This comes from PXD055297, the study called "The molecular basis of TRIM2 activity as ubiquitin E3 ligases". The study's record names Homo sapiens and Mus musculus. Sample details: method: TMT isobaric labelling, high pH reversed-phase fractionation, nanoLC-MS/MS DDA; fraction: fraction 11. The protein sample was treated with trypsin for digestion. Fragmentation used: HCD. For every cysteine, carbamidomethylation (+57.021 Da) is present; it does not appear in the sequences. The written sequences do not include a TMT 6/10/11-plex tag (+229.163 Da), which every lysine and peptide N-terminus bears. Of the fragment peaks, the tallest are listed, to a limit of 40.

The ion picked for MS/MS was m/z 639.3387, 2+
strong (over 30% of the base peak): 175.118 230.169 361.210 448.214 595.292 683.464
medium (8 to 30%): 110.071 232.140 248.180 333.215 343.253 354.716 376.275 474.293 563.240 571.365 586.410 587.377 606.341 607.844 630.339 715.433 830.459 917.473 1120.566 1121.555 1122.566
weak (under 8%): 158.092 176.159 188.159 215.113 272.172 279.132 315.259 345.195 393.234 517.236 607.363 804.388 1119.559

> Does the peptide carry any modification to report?
Yes, as follows: deamidation on N5.

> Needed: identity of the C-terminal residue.
That is arginine (R).

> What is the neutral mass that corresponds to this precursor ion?
1276.663 Da, from (m/z − 1.00728) × 2.

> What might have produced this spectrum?
MLLQN[Deamidated]SEGR, probability 99%

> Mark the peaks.
  230.169 intact tag
  448.214 y4
  361.210 b1
  175.118 y1
  232.140 y2
  474.293 b2
  830.459 b5
  333.215 a1
  563.240 y5
  587.377 b3
  715.433 b4
  917.473 y8
  630.339 parent-H2O 2+
  215.113 y2-NH3
  804.388 y7
  158.092 y1-NH3

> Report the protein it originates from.
U5 small nuclear ribonucleoprotein 200 kDa helicase (Snrnp200, Q6P4T2, Mus musculus), residues 1367 to 1375.

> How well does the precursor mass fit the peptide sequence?
Referenced to the computed m/z of 639.3397, the error is -1.5 ppm.